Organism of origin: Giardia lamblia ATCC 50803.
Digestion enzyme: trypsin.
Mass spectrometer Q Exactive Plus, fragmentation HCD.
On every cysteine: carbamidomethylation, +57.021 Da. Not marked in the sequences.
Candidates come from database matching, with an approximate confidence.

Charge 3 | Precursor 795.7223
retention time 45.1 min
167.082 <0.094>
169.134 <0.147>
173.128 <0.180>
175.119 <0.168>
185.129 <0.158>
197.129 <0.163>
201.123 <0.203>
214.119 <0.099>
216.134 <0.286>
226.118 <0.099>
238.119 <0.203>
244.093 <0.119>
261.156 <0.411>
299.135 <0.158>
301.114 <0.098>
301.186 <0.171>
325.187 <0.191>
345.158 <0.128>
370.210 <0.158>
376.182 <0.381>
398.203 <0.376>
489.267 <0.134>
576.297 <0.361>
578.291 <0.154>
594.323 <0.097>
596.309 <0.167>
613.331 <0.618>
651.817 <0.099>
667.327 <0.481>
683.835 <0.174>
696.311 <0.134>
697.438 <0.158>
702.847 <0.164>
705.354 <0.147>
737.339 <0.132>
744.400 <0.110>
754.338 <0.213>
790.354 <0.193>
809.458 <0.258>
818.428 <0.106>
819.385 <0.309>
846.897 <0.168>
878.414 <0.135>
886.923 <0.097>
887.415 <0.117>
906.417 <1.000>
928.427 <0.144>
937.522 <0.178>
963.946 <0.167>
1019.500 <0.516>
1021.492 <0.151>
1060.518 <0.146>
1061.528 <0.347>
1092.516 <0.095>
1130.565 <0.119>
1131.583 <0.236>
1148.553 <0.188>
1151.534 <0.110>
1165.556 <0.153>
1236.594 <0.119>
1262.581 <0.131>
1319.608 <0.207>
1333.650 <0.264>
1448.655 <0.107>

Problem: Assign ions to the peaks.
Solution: 261.16 -> y(2), 376.18 -> y(3), 489.27 -> y(4), 576.30 -> y(5), 819.39 -> y(7), 906.42 -> y(8), 1019.50 -> y(9), 1148.55 -> y(10), 1262.58 -> y(11), 1319.61 -> y(12), 1448.66 -> y(13), 886.92 -> y(16)^2, 216.13 -> b(2), 613.33 -> b(6), 809.46 -> b(8), 937.52 -> b(9), 683.84 -> b(13)^2, 878.41 -> y(16)-NH3^2, 596.31 -> b(6)-NH3, 169.13 -> internal VP-CO, 173.13 -> internal LS-CO, 197.13 -> internal VP, 201.12 -> internal LS, 214.12 -> internal NV, 244.09 -> internal NE, 299.14 -> internal PSN, 301.11 -> internal EGN, 325.19 -> internal PVQ, 398.20 -> internal PSNV, 594.32 -> internal PSNVPV

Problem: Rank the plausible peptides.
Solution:
1) SKPSNVPVQEGNELSNESIDNK | 99%